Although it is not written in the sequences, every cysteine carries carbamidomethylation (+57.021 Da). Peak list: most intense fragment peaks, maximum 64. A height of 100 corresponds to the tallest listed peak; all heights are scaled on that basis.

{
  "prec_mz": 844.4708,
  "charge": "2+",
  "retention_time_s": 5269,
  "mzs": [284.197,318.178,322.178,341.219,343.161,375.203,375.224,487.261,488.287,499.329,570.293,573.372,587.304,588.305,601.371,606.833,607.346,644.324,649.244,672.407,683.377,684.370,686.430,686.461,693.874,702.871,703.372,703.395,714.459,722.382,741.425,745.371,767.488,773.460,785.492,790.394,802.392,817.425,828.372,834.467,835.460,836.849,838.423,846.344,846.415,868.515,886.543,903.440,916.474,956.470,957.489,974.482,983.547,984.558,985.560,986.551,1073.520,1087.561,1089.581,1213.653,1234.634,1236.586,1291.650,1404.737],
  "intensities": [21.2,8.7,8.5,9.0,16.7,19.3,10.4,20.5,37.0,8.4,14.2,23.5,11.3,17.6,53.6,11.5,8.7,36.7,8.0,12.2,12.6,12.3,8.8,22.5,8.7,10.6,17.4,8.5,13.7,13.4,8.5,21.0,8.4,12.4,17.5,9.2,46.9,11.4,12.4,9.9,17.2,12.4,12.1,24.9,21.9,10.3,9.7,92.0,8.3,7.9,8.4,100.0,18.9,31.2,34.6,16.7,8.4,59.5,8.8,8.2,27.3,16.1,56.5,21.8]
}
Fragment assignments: 974.482 y10 | 903.440 y9 | 1087.561 y11 | 1291.650 y13 | 601.371 b6 | 802.392 y8 | 644.324 y6 | 1234.634 y12 | 573.372 a6 | 686.461 a7 | 1404.737 y14 | 284.197 b3 | 745.371 y7 | 785.492 b8 | 703.372 y14 2+ isotope | 835.460 precursor-H2O 2+ | 714.459 b7 | 587.304 y5 | 702.871 y14 2+ | 375.224 y3 | 886.543 b9 | 341.219 int(GILG) | 693.874 y14-H2O 2+ | 767.488 b8-H2O | 956.470 y10-H2O
Putative IDs: {"LGILGFLATGTGPN(deam)DIK": 0.98}
Chemical formula: C77H126N18O24
Matched intensity: 57%
Cleavages seen: 11 of 16
Order taken from the database: L1-I3, P13-N14, D15-K17

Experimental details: Taxonomy: Adineta vaga. Conditions of this sample: material: whole animal soluble protein extract. Proteolytic enzyme: trypsin. What were the spectra measured on? timsTOF Pro.